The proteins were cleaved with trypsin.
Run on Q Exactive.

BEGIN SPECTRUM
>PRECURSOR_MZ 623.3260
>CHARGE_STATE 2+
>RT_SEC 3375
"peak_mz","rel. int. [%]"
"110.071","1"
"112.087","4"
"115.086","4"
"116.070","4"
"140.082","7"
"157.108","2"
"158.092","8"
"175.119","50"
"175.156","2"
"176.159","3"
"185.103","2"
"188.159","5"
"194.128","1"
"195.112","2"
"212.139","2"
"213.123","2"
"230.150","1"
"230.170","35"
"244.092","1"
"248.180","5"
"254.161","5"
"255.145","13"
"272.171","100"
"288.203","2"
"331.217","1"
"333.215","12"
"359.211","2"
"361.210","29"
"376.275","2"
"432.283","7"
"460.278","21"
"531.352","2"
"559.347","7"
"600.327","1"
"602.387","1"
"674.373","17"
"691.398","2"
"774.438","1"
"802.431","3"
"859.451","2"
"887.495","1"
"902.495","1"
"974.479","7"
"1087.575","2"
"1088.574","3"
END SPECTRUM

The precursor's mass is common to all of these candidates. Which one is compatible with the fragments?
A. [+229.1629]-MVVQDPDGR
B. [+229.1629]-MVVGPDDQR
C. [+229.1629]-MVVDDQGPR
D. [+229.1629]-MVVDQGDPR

D

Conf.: high
Assigned peaks: 112.087 -> R-NH3 immonium | 157.108 -> y1-H2O | 158.092 -> y1-NH3 | 175.119 -> y1 | 230.170 -> whole tag | 244.092 -> int(DQ) | 254.161 -> y2-H2O | 255.145 -> y2-NH3 | 272.171 -> y2 | 333.215 -> a1 | 361.210 -> b1 | 432.283 -> a2 | 460.278 -> b2 | 531.352 -> a3 | 559.347 -> b3 | 674.373 -> b4 | 774.438 -> a5 | 802.431 -> b5 | 859.451 -> b6 | 974.479 -> b7